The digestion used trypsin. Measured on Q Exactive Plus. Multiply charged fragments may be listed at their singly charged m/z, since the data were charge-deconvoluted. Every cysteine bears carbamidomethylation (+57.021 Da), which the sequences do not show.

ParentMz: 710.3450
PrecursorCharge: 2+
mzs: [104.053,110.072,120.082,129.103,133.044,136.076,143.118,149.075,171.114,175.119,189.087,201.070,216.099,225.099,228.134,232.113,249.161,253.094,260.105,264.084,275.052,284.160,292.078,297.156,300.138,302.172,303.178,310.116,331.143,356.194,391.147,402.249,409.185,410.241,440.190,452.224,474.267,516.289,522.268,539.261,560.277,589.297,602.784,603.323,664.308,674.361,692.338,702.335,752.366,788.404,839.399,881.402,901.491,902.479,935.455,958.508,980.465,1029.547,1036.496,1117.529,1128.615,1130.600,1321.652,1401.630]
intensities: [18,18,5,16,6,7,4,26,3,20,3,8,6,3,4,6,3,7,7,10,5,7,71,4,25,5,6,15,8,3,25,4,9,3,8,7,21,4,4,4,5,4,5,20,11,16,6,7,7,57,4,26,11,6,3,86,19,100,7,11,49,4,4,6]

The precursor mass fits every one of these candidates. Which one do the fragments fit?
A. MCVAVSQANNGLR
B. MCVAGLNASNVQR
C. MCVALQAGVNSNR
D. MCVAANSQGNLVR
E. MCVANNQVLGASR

It's B: MCVAGLNASNVQR. b and y ions with a match: 6 for A, 14 for B, 7 for C, 6 for D and 6 for E.

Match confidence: firm, 99%
Fragment assignments: 104.053 immonium M, 133.044 immonium C(cam), 143.118 int(VA-CO), 171.114 int(VA), 175.119 y1, 228.134 int(LN), 232.113 int(CV-CO), 260.105 int(CV), 264.084 a2, 292.078 b2, 303.178 y2, 331.143 int(CVA), 356.194 int(AGLN), 391.147 b3, 402.249 y3, 516.289 y4, 603.323 y5, 674.361 y6, 788.404 y7, 901.491 y8, 958.508 y9, 1029.547 y10, 1117.529 b11, 1128.615 y11